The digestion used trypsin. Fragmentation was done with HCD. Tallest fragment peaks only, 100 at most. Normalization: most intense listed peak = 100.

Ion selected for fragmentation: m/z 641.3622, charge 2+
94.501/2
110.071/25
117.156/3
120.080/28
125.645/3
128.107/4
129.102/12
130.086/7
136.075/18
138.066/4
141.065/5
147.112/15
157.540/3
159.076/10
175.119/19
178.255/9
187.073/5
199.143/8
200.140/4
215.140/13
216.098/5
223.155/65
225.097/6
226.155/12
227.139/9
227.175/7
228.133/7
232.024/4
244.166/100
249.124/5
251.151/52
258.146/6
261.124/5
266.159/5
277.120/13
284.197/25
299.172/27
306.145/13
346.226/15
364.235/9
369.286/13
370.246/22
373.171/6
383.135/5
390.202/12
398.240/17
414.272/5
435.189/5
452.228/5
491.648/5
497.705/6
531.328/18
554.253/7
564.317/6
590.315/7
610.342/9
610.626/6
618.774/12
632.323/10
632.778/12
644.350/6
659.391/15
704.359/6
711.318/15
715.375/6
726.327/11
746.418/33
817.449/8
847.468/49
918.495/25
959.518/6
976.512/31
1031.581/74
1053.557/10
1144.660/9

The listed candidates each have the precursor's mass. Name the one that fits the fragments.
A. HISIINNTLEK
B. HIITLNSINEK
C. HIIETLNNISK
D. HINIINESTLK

B: HIITLNSINEK. The number of matched b and y ions is 4 for A, 10 for B, 6 for C and 4 for D.

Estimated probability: 0.99
Matched peaks:
imm(H) 110.071
y1-H2O 129.102
y1-NH3 130.086
y1 147.112
a2 223.155
b2 251.151
y2-H2O 258.146
b3-H2O 346.226
b3 364.235
y3-NH3 373.171
y3 390.202
y10-NH3^2 564.317
y5 590.315
y6 704.359
y7 817.449
y8 918.495
y9 1031.581
y10 1144.660
Another precursor seems to contribute: TGFETSQGSLVR, 2+, precursor 641.33. Ions: b2 159.076, y1 175.119, b3 306.145, b4 435.189, y5 531.328, y7 746.418, y8 847.468, y9 976.512